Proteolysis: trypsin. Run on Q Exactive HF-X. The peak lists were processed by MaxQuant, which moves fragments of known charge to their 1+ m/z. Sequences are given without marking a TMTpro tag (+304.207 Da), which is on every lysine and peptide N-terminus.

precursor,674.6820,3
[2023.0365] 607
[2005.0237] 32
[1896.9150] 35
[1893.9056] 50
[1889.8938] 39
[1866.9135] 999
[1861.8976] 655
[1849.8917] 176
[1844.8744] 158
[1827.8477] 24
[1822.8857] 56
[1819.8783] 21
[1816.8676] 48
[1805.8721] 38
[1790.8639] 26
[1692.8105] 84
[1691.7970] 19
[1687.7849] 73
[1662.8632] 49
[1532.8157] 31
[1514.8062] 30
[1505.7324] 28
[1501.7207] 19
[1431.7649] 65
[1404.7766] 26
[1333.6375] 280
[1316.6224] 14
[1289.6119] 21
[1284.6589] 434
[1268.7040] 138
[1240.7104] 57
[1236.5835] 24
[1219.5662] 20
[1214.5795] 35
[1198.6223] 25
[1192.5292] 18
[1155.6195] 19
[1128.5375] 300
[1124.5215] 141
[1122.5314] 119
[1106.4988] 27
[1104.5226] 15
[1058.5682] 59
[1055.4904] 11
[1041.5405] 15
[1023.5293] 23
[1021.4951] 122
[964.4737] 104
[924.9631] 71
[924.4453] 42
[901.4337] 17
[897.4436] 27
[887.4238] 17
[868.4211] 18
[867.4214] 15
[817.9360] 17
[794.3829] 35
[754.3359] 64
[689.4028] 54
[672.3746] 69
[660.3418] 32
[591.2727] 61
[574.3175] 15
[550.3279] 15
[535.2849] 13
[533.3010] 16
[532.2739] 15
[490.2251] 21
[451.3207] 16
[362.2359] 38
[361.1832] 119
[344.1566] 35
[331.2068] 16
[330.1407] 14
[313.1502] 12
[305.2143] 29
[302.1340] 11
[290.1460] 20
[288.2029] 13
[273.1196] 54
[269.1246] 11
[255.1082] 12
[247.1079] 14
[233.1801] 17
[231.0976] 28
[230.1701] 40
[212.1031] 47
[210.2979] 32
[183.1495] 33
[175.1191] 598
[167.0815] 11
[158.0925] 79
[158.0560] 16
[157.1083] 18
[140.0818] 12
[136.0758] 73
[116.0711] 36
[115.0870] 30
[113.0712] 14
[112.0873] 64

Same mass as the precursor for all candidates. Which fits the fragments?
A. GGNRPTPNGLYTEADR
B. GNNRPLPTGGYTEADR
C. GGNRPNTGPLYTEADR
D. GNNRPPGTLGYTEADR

Choice C (GGNRPNTGPLYTEADR). Matched b and y ions: 17 for A, 10 for B, 19 for C and 11 for D.

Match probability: 99%
Fragment matches:
m/z 112.0873: R-NH3 immonium
m/z 136.0758: Y immonium
m/z 157.1083: y(1)-H2O
m/z 158.0925: y(1)-NH3
m/z 175.1191: y(1)
m/z 273.1196: y(2)-NH3
m/z 290.1460: y(2)
m/z 302.1340: internal TEA
m/z 305.2143: tag ion
m/z 313.1502: internal PNT
m/z 344.1566: y(3)-NH3
m/z 361.1832: y(3)
m/z 362.2359: b(1)
m/z 490.2251: y(4)
m/z 533.3010: b(3)
m/z 591.2727: y(5)
m/z 672.3746: b(4)-NH3
m/z 689.4028: b(4)
m/z 754.3359: y(6)
m/z 867.4214: y(7)
m/z 964.4737: y(8)
m/z 1021.4951: y(9)
m/z 1041.5405: b(8)-NH3
m/z 1058.5682: b(8)
m/z 1104.5226: y(10)-H2O
m/z 1155.6195: b(9)
m/z 1219.5662: y(11)-NH3
m/z 1236.5835: y(11)
m/z 1240.7104: a(10)
m/z 1268.7040: b(10)
m/z 1316.6224: y(12)-NH3
m/z 1333.6375: y(12)
m/z 1431.7649: b(11)
m/z 1514.8062: b(12)-H2O
m/z 1532.8157: b(12)